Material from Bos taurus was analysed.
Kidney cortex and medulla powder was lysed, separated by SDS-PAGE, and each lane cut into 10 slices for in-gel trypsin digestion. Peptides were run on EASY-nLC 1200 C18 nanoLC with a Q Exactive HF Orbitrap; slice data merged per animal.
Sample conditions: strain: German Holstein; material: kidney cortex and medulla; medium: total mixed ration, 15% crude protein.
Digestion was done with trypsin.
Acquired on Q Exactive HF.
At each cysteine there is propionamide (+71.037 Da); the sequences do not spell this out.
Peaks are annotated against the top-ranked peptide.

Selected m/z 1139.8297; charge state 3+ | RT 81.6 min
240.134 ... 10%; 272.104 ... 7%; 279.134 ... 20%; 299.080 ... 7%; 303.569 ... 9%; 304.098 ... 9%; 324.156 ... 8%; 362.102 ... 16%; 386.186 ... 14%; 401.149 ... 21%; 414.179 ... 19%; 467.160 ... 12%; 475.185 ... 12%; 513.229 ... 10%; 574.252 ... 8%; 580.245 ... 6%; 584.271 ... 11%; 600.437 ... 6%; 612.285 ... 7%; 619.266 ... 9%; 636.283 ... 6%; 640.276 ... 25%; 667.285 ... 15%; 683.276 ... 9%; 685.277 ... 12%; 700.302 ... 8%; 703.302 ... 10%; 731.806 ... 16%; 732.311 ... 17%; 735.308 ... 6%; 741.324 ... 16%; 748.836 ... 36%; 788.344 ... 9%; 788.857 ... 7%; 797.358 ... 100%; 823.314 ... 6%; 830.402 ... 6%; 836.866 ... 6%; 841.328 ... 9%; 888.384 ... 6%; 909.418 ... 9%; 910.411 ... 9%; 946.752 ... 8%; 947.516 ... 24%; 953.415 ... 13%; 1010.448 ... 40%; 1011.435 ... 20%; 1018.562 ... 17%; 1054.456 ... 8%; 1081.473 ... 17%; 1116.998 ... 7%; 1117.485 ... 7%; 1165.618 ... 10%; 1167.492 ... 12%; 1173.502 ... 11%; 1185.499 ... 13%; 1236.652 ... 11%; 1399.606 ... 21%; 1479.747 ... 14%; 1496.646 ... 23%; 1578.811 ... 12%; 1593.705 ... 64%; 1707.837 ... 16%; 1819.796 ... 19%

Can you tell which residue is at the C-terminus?
The residue is leucine or isoleucine (L/I).

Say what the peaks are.
internal PAA 240.13, internal CP 272.10, b2 304.10, internal PEP 324.16, internal CPE 401.15, internal PAAC 414.18, b3 467.16, y4 513.23, b4 580.25, internal PPPEY 584.27, internal PAACPE 640.28, y6 685.28, y12++ 700.30, y13++ 748.84, y14-H2O++ 788.34, y14++ 797.36, y16++ 910.41, b7 953.42, y9 1010.45, y20++ 1117.00, y21++ 1167.49, y10 1173.50, b9 1185.50, y12 1399.61, y13 1496.65, y14 1593.71, y16 1819.80

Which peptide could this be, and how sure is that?
CEYLMELMTPAACPEPPPEYPVEGDHDEL (firm, 99%)

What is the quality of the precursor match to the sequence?
Using the theoretical m/z of 1139.8272, one obtains an error of +2.2 ppm.

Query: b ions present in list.
b2, b3, b4, b7 and b9.

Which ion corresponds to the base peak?
m/z 797.358 is labelled y14++, which refers to the last 14 residues (PPPEYPVEGDHDEL), charge 2+.

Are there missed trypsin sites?
Missed cleavages: none.